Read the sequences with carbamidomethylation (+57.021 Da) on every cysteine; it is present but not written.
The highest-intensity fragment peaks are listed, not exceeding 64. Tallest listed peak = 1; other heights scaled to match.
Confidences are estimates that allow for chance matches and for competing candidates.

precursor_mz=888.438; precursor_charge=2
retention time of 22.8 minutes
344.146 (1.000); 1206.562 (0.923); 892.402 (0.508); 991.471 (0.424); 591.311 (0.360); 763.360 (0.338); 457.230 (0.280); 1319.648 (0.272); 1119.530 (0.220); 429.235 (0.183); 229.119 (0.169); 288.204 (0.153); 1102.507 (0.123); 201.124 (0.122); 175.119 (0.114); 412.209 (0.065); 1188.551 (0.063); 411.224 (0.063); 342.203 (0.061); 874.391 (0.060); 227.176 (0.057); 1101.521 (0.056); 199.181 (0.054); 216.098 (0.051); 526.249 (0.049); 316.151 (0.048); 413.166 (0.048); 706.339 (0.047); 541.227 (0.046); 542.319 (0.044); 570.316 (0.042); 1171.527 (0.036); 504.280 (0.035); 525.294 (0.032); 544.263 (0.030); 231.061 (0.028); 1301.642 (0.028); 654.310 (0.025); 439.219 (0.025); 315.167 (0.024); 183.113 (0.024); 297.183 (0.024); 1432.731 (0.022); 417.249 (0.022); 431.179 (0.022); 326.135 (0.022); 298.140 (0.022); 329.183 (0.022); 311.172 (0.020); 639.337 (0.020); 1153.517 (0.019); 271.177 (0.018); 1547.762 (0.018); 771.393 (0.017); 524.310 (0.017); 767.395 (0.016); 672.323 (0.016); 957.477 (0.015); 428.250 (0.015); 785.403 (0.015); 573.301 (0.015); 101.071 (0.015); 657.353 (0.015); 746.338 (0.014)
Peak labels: 175.119 (y1 +R); 288.204 (y2 +L); 417.249 (y3 +E); 504.280 (y4 +S); 591.311 (y5 +S); 706.339 (y6 +D); 763.360 (y7 +G); 892.402 (y8 +E); 991.471 (y9 +V); 1119.530 (y10 +Q); 1206.562 (y11 +S); 1319.648 (y12 +L); 1432.731 (y13 +L); 1547.762 (y14 +D); 229.119 (b2 +ID); 344.146 (b3 +D); 457.230 (b4 +L); 570.316 (b5 +L); 657.353 (b6 +S); 785.403 (b7 +Q); 271.177 (y2-17); 573.301 (y5-18); 746.338 (y7-17); 874.391 (y8-18); 1101.521 (y10-18); 1102.507 (y10-17); 1188.551 (y11-18); 1301.642 (y12-18); 326.135 (b3-18); 439.219 (b4-18); 639.337 (b6-18); 767.395 (b7-18); 201.124 (a2); 316.151 (a3); 429.235 (a4); 542.319 (a5); 199.181 (internal LL-28); 216.098 (internal SQ); 227.176 (internal LL); 231.061 (internal DD); 311.172 (internal LSQ-18); 315.167 (internal SQV); 329.183 (internal LSQ); 342.203 (internal DLL); 428.250 (internal LSQV); 101.071 (imm. Q)
Best match: IDDLLSQVEGDSSELR (99%)
Molecular formula: C73H122N20O31
Calculated mass: 1774.8585 Da
Matched intensity: 92%
Protein match: Protein phosphatase CheZ (cheZ, A5F6J8)
Position in protein: 135-150
Organism: Vibrio cholerae
Residues whose order the peaks leave open: I1-D2

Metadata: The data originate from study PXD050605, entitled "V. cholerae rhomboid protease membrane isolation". Sample species: Vibrio cholerae O1 biovar El Tor str. N16961. Experimental condition: strain: N16961; material: membrane fraction; fraction: gel band 10. Digested with trypsin. MS used: Orbitrap Fusion Lumos.